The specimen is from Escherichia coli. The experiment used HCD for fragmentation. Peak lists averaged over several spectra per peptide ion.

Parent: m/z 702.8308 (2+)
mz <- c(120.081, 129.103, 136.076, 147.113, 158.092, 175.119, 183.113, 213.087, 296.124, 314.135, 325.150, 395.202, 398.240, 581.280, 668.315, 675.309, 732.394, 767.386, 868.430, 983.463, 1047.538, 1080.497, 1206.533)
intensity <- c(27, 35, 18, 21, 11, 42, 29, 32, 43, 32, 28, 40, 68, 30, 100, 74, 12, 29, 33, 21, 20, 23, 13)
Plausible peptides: {"Q[Gln->pyro-Glu]VNPDTVSWGYR": "firm"}
Elemental formula: C63H89N17O20
Matched intensity: 65%
Bond coverage: 8 of 11
Annotated peaks: 136.076 (Imm-Y), 158.092 (y1-NH3), 175.119 (y1), 183.113 (a2), 213.087 (int(PD)), 296.124 (int(PDT-H2O)), 314.135 (int(PDT)), 325.150 (b3), 395.202 (y3), 581.280 (y4), 668.315 (y5), 767.386 (y6), 868.430 (y7), 983.463 (y8), 1080.497 (y9)